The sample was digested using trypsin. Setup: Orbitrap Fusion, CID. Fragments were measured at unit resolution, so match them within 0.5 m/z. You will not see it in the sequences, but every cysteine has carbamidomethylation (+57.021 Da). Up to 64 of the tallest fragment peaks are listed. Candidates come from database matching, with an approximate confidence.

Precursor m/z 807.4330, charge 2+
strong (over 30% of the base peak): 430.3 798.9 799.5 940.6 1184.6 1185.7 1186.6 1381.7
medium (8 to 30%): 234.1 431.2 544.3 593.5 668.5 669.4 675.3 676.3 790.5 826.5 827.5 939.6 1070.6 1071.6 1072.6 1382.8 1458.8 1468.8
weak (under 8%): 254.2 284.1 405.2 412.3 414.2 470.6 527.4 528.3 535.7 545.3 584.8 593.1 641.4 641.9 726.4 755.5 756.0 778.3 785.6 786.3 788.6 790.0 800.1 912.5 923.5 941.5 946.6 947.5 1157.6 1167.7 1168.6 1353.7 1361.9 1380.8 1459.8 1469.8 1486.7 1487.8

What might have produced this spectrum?
1. RPITAESAIMNPVSK	firm, 99%

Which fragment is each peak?
234.1 y2
254.2 b2
412.3 y4-H2O
430.3 y4
431.2 y4 iso1
544.3 y5
641.4 b12++
668.5 b6
675.3 y6
755.5 b7
788.6 y7
798.9 precursor-H2O++
826.5 b8
939.6 b9
946.6 y9
1070.6 b10
1167.7 b11-NH3
1168.6 b11-NH3 iso1
1184.6 b11
1380.8 b13